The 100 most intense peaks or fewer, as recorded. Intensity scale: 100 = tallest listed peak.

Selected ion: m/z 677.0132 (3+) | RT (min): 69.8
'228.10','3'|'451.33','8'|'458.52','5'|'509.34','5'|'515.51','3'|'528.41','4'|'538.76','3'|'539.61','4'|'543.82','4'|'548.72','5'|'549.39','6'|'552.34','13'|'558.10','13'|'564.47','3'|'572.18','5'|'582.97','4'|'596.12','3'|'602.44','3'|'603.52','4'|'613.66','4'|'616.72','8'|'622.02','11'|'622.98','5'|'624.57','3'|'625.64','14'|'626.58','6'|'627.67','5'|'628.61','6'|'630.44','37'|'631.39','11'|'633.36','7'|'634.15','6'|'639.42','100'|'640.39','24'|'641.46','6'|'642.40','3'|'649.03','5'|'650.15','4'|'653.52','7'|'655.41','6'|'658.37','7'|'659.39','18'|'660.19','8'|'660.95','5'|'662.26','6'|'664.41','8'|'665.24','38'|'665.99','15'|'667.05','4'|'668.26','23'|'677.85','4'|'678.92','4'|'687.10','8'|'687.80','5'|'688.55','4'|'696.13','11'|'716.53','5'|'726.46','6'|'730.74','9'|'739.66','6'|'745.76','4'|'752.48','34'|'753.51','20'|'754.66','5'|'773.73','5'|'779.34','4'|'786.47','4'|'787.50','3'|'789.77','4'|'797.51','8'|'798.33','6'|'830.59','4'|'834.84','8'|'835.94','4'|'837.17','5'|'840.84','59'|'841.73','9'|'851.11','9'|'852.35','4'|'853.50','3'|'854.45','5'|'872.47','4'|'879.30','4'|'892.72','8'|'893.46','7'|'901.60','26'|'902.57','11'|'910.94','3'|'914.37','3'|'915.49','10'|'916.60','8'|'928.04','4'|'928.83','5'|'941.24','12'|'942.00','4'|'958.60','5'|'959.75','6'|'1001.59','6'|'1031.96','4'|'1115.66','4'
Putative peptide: LNTEKEGDLNYLSTYLR
Chance of being right: 0.99
Other possibilities: none
Theoretical neutral mass: 2028.0164 Da; Precursor error: +0.7 ppm; Explained intensity: 36%; Backbone bonds with an ion: 7 of 16; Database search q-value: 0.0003; Precursor neutral mass: 2028.018 Da; Residues the ladder does not order: L1-N2, E4-N10, Y15-R17
Peak annotations:
* 451.33 = y3
* 552.34 = y4
* 639.42 = y5
* 752.48 = y6
* 915.49 = y7
* 851.11 = y14++
* 901.60 = y15++
* 228.10 = b2
* 558.10 = b10++
* 696.13 = b12++
* 892.72 = y15-H2O++
* 630.44 = b11-H2O++
* 687.10 = b12-H2O++
* 640.39 = y5 isotope
* 753.51 = y6 isotope

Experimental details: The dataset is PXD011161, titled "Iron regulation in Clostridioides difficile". The origin of the sample is Clostridioides difficile 050-P50-2011. Sample details: material: cells (cytoplasmic proteome); genotype: wild type; treatment: high iron; dose: 15 µM iron; time: exponential growth phase; medium: Clostridium difficile minimal medium (CDMM). The protease here was trypsin. Instrument and fragmentation method: LTQ Orbitrap Elite, CID. MS2 resolution: low (0.5 m/z tolerance).